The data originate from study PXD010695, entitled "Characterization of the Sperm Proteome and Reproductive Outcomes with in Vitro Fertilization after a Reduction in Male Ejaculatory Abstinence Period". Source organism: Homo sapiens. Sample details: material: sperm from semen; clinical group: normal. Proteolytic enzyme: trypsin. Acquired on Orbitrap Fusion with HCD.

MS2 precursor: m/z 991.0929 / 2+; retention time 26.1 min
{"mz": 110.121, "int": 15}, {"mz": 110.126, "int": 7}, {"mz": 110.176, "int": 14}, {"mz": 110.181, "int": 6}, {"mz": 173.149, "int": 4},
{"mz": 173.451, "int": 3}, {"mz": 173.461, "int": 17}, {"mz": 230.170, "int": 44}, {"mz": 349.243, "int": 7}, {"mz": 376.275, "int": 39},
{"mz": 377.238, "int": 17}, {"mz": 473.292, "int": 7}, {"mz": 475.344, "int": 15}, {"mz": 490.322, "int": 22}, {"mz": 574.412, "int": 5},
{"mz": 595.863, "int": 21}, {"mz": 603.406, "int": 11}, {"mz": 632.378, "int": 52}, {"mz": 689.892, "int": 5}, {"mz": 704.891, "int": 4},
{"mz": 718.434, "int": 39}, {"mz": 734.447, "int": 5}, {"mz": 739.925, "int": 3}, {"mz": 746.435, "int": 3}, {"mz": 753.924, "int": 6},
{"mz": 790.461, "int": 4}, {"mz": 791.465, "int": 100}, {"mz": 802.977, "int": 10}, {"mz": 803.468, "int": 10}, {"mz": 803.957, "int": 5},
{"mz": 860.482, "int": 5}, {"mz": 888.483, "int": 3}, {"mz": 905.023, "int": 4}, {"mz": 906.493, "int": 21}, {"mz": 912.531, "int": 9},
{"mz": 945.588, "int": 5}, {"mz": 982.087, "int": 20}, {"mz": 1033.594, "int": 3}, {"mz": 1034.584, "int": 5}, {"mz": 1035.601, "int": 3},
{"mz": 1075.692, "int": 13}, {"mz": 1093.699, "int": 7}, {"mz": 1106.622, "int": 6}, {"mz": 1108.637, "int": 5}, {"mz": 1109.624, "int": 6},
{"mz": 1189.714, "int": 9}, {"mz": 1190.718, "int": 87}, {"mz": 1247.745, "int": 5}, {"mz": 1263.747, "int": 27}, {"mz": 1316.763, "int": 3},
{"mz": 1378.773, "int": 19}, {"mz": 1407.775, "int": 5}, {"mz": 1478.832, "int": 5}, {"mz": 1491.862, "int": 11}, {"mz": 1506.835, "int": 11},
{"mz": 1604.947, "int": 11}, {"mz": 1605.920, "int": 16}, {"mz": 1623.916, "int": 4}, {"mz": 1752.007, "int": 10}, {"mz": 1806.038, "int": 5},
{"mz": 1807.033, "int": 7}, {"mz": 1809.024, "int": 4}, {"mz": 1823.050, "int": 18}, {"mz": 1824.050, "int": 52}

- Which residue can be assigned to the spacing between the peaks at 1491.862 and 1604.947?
  The spacing of 113.085 matches leucine or isoleucine (L/I), whose residue mass is 113.084.

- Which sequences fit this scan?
  [TMT6plex]-FLIDK[TMT6plex]N[Deamidated]GC[Carbamidomethyl]VVK[TMT6plex]
Estimated probability: 99%

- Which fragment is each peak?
  230.170	cleaved tag
349.243	a1
376.275	y1
377.238	b1
473.292	int DK[TMT6plex]
475.344	y2
490.322	b2
574.412	y3
595.863	b6^2
603.406	b3
632.378	y7^2
689.892	y8^2
718.434	b4
734.447	y4
746.435	y9^2
753.924	b9^2
791.465	y5
802.977	y10^2
906.493	y6
982.087	parent-H2O^2
1075.692	b5
1190.718	b6
1247.745	b7
1263.747	y7
1378.773	y8
1407.775	b8
1491.862	y9
1506.835	b9
1604.947	y10
1605.920	b10

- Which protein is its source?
  Phospholipid hydroperoxide glutathione peroxidase GPX4 (GPX4, P36969), residues 168 to 178.

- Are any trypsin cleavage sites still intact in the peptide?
  Missed sites: 1, after K5.

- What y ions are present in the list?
  y1, y2, y3, y4, y5, y6, y7, y8, y9 and y10.

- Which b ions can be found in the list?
  b1, b2, b3, b4, b5, b6, b7, b8, b9 and b10.